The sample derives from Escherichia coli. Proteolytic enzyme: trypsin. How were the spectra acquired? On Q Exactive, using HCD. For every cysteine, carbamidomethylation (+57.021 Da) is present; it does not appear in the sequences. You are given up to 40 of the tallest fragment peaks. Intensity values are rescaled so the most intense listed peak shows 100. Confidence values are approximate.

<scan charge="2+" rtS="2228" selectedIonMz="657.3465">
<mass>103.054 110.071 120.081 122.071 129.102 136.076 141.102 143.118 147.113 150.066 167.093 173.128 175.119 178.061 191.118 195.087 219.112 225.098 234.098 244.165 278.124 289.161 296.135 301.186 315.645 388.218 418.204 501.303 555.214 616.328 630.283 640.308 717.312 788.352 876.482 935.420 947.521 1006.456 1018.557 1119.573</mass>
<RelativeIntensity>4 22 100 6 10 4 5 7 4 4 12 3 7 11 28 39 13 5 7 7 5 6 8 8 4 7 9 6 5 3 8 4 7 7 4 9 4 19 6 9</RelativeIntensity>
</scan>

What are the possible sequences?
{"GHTAAFIDLSGPK": "99%"}

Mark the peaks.
m/z 110.071: imm H
m/z 120.081: imm F
m/z 129.102: y1-H2O
m/z 147.113: y1
m/z 167.093: a2
m/z 191.118: AF-CO internal
m/z 195.087: b2
m/z 219.112: AF internal
m/z 244.165: y2
m/z 278.124: b3-H2O
m/z 296.135: b3
m/z 301.186: y3
m/z 388.218: y4
m/z 501.303: y5
m/z 616.328: y6
m/z 876.482: y8
m/z 947.521: y9
m/z 1018.557: y10

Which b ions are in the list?
b2 and b3.

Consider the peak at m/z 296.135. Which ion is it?
m/z 296.135: b3, the first 3 residues (GHT), charge 1+.